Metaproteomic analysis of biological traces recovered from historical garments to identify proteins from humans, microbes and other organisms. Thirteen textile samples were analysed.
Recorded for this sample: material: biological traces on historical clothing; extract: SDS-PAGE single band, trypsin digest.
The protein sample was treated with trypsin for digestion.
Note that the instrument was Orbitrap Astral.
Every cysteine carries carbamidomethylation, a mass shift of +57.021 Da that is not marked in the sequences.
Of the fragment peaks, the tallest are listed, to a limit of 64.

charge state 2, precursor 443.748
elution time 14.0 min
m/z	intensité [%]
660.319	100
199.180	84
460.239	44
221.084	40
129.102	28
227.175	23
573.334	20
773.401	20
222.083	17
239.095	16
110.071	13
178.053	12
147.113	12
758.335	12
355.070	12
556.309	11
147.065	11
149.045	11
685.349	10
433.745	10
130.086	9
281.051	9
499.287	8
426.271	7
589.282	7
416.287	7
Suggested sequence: LIAEPTDK
Chance of being right: 0.99
Calculated mass: 885.4807 Da | Cleavages seen: 5 of 7 | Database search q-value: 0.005 | Measured neutral mass: 885.481 Da
Matched peaks:
y1-H2O 129.102
y1-NH3 130.086
y1 147.113
a2 199.180
b2 227.175
y4 460.239
y5 589.282
y6 660.319
y7 773.401